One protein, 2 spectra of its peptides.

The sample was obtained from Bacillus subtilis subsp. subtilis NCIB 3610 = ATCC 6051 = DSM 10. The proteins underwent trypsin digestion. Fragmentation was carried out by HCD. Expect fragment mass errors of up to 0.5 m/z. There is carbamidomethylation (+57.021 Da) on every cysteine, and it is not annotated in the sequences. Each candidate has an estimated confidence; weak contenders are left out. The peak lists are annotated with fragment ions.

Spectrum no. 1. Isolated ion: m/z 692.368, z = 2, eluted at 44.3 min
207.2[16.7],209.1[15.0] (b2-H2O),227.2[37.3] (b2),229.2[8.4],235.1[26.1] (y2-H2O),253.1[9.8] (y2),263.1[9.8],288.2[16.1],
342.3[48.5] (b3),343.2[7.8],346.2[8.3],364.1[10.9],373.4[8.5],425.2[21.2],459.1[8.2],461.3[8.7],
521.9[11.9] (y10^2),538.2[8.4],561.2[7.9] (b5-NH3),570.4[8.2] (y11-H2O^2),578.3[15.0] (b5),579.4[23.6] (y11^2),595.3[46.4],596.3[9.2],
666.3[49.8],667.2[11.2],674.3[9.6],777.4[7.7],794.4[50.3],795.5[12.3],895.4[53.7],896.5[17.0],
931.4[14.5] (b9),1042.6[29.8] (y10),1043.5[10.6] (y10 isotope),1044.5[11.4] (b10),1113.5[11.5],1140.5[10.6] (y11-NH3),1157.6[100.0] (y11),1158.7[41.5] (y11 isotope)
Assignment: LLDVHPQGAISFS
Chance of being right: 0.99

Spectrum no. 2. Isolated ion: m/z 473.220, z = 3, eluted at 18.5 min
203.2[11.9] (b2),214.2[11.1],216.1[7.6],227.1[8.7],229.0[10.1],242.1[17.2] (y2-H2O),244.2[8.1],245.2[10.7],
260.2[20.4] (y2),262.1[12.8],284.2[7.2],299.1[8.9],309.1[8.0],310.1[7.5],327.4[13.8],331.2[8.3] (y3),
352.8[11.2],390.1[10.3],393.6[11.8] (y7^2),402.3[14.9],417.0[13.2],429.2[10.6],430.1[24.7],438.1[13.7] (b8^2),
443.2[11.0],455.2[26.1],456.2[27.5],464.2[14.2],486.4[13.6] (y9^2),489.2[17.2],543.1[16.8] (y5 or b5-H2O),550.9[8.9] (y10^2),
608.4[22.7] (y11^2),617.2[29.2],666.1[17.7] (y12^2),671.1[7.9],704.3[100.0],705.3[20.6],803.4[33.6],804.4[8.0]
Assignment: SDDENADKPDALK
Chance of being right: 0.99

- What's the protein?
  Iron-uptake system-binding protein (feuA, P40409).

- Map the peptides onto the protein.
  LLDVHPQGAISFS (71-83), SDDENADKPDALK (255-267).

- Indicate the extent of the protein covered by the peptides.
  The coverage comes to 26 of 317 residues, or 8%.